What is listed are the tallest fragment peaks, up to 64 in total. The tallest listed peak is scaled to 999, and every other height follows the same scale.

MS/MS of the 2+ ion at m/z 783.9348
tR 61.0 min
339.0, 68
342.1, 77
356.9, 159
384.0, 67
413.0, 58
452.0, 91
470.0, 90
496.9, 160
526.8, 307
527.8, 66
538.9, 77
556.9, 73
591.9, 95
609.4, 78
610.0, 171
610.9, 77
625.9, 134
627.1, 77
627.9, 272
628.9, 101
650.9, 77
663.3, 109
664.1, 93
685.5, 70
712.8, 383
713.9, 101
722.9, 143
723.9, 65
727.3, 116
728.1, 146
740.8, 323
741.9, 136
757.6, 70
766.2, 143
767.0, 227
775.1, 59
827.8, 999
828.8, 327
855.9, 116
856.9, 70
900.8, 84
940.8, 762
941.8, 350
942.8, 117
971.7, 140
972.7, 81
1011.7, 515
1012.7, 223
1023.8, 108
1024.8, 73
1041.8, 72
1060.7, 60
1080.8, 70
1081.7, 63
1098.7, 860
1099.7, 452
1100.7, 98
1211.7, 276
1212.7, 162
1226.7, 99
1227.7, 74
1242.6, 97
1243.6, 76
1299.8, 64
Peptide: ELLLSAIDSVNATSK(+6)
P(correct): 0.99
Modifications: a heavy SILAC label on K15 | Share of listed intensity explained: 62% | Backbone bonds with an ion: 9 of 14 | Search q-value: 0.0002 | Protein match: 28S rRNA (cytosine(4447)-C(5))-methyltransferase (NOP2, P46087) | Neutral mass: 1565.855 Da | Order taken from the database: E1-L2, S9-V10, N11-A12, T13-K15
Marked peaks: 356.9: y7^2 | 663.3: y13^2 | 712.8: y7 | 713.9: y7 isotope | 740.8: b7 | 741.9: b7 isotope | 775.1: precursor-H2O^2 | 827.8: y8 | 828.8: y8 isotope | 855.9: b8 | 856.9: b8 isotope | 940.8: y9 | 941.8: y9 isotope | 1011.7: y10 | 1012.7: y10 isotope | 1023.8: b10-H2O | 1024.8: b10-H2O isotope | 1041.8: b10 | 1080.8: y11-H2O | 1098.7: y11 | 1099.7: y11 isotope | 1211.7: y12 | 1212.7: y12 isotope | 1226.7: b12 | 1227.7: b12 isotope

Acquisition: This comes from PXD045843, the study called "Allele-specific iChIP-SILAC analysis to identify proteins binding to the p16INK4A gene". The analysed material came from Homo sapiens. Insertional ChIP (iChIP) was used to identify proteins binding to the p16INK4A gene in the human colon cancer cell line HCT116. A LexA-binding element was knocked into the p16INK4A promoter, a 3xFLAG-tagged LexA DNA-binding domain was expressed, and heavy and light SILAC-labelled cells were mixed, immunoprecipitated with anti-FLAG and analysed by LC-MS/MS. The sample: strain: HCT116; material: cells; treatment: anti-FLAG immunoprecipitation (iChIP of p16INK4A locus). The protease used was trypsin. Instrument = LTQ Orbitrap Velos; fragmentation = CID. Fragment tolerance: 0.5 m/z.